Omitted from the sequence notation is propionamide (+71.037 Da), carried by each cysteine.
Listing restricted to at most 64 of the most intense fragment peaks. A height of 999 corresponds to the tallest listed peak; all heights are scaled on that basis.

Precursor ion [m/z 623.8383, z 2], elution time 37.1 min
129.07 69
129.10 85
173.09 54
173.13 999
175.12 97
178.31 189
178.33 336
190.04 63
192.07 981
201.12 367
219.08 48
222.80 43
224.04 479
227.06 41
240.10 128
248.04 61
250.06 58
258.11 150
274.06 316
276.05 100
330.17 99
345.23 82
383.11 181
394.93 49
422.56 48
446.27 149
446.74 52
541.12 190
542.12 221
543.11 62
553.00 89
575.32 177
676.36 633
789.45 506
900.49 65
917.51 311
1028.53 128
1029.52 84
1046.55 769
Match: TVEQLTETGIR
Assignment confidence: 99%
Formula: C52H91N15O20; Precursor error: +4.5 ppm; Matched intensity: 55%; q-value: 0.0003; Neutral mass: 1245.662 Da; Order taken from the database: T1-V2, G9-I10
Marked peaks: a2+ (173.13), y9+ (1046.55), y6+ (676.36), y7+ (789.45), b2+ (201.12), y8+ (917.51), y5+ (575.32), int EQ (258.11), y4+ (446.27), y9-H2O+ (1028.53), int EQ-H2O (240.10), b3+ (330.17), y1+ (175.12), y9-NH3+ (1029.52), y3+ (345.23), y8-NH3+ (900.49)

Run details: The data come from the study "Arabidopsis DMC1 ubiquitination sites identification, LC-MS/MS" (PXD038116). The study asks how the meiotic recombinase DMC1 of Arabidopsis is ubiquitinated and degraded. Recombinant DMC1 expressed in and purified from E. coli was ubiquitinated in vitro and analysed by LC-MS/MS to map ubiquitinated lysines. The sample: organism: Arabidopsis thaliana; material: recombinant DMC1 protein purified from Escherichia coli; treatment: in vitro ubiquitination assay. Proteolysis: trypsin. The instrument was Orbitrap Fusion Lumos.